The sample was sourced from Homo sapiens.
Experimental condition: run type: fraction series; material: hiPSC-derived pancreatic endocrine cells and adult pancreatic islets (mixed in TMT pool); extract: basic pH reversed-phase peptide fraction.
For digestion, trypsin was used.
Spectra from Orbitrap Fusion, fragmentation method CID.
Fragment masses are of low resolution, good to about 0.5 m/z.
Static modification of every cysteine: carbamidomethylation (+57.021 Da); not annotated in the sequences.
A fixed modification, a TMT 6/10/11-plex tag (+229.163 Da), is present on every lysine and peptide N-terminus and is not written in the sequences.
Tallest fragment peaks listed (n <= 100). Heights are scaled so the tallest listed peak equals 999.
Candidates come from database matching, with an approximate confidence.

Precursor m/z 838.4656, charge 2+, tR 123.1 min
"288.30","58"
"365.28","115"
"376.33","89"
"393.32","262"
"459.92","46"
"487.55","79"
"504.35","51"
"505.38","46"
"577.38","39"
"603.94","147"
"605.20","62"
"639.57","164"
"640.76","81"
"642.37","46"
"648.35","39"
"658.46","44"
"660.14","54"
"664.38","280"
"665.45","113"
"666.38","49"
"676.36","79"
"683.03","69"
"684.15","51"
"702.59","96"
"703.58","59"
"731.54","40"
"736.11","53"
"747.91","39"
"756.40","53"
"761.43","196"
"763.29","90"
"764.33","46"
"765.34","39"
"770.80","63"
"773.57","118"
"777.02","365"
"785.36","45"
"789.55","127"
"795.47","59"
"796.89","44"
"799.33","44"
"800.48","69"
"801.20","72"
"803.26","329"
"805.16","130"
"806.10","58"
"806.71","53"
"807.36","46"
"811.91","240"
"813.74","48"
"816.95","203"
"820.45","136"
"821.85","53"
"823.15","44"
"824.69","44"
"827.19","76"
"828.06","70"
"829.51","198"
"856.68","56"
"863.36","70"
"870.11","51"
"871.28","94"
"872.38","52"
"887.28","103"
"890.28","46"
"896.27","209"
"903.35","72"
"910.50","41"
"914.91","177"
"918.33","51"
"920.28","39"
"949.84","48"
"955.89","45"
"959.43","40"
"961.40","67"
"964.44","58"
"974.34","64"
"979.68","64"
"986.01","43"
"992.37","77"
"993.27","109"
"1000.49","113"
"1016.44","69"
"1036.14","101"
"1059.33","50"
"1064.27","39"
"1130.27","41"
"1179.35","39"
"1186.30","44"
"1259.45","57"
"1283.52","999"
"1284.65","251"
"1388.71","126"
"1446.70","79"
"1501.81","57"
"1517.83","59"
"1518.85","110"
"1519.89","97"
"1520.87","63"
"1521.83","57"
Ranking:
#1 YPSVLNLNEELR 99%
PTMs: only the fixed ones | Calculated mass: 1674.9144 Da | Cleavages seen: 8 of 11 | From protein: Disheveled-associated activator of morphogenesis 1 (DAAM1, Q9Y4D1) | Location: 868-879 | Taxon: Homo sapiens
Marked peaks:
288.30: y2
365.28: a1
393.32: b1
577.38: b3
648.35: a4
658.46: b4-H2O
676.36: b4
756.40: y6-NH3
761.43: a5
773.57: y6
789.55: b5
829.51: p-H2O++
887.28: y7
903.35: b6
1000.49: y8
1016.44: b7
1283.52: y11
1284.65: y11 M+1
1388.71: b10
1501.81: b11